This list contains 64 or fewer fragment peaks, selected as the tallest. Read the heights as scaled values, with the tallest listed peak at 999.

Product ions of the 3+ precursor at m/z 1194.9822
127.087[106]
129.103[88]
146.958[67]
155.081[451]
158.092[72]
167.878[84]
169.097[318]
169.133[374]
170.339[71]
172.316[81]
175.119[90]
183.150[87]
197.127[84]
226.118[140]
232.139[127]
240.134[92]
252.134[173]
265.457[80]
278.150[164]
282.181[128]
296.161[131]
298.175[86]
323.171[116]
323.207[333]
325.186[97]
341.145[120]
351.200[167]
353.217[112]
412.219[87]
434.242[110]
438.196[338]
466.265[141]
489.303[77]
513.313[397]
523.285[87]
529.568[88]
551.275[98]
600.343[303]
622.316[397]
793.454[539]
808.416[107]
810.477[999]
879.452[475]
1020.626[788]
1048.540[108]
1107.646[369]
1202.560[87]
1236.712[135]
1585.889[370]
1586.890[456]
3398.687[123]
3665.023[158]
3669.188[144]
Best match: KEPPAGDLAPALAEDGPPTVAPGPVQSPLPLSPLAGR
Match confidence: 90%
Alternatives: none found
Calculated monoisotopic mass: 3581.9093 Da
Matched intensity: 79%
Backbone bonds with an ion: 11 of 36
From protein: Protein Wiz (WIZ, O95785)
Location: 1283-1319
Precursor neutral mass: 3581.925 Da
Stretches of unproven order: K1-A5, G6-L8, P10-A21, P22-Q26, P28-L29, P30-L31, P33-A35
Fragment matches: y1 = 175.119; y2 = 232.139; y5 = 513.313; y6 = 600.343; y8 = 810.477; y10 = 1020.626; y11 = 1107.646; y16 = 1585.889; y16++ = 793.454; b5 = 523.285; b8 = 808.416; b9 = 879.452; y1-NH3 = 158.092; b2-H2O = 240.134; b3-H2O++ = 169.097; b4-H2O = 434.242; int. GP-CO = 127.087; int. GP = 155.081; int. PV-CO = 169.133; int. PV = 197.127; int. PAG = 226.118; int. GPP = 252.134; int. PPT-H2O = 278.150; int. LAP = 282.181; int. PPT = 296.161; int. PTV = 298.175; int. PPAG = 323.171; int. PVQ = 325.186; int. PAGD = 341.145; int. PGPV = 351.200; int. LAPA = 353.217; int. PVQS = 412.219; int. PPAGD = 438.196; int. PPTVA = 466.265; y16 M+1 = 1586.890

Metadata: Organism(s): Homo sapiens. Sample details: strain: HUVEC (primary human umbilical vein endothelial cells); material: endothelial cells; treatment: interleukin 1-beta; extract: nuclear protein fraction; method: label-free DDA, Q Exactive. Proteolysis: trypsin. Precursors were fragmented using HCD.